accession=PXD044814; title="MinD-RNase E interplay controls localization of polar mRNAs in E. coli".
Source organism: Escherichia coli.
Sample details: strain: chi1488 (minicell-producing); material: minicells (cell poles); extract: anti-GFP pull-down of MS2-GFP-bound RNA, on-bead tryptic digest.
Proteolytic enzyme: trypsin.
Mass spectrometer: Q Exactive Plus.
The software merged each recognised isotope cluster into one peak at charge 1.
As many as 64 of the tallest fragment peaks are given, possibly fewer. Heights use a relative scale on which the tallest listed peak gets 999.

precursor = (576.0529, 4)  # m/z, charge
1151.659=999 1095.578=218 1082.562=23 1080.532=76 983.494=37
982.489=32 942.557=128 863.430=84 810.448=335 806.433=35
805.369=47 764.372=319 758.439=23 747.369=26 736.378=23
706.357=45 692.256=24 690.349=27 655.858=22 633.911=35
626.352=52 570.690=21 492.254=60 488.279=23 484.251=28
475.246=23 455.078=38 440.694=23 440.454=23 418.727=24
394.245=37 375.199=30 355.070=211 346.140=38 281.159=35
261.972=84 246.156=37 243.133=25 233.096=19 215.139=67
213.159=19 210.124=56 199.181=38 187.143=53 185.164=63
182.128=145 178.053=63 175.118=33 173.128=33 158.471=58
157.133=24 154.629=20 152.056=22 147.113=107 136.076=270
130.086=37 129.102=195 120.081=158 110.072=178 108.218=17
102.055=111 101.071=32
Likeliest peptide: YFRPAEVETLLGDPTKAHEK (prob. 90%)
Modified residues: none
Elemental formula: C104H161N27O32
Error: +1.0 ppm
Cleavages seen: 7 of 19
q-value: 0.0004
Protein match: GDP-mannose 4,6-dehydratase (gmd, P0AC90)
Protein's organism: Escherichia coli
Precursor neutral mass: 2300.182 Da
Order taken from the database: Y1-E6, E8-L10, G12-D13, P14-K16, A17-E19
Marked peaks:
102.06 → imm E
110.07 → imm H
120.08 → imm F
129.10 → y1-H2O
130.09 → y1-NH3
136.08 → imm Y
147.11 → y1
484.25 → y4
736.38 → a6
764.37 → b6
810.45 → y7
863.43 → b7
982.49 → y9
983.49 → y9 isotope
1095.58 → y10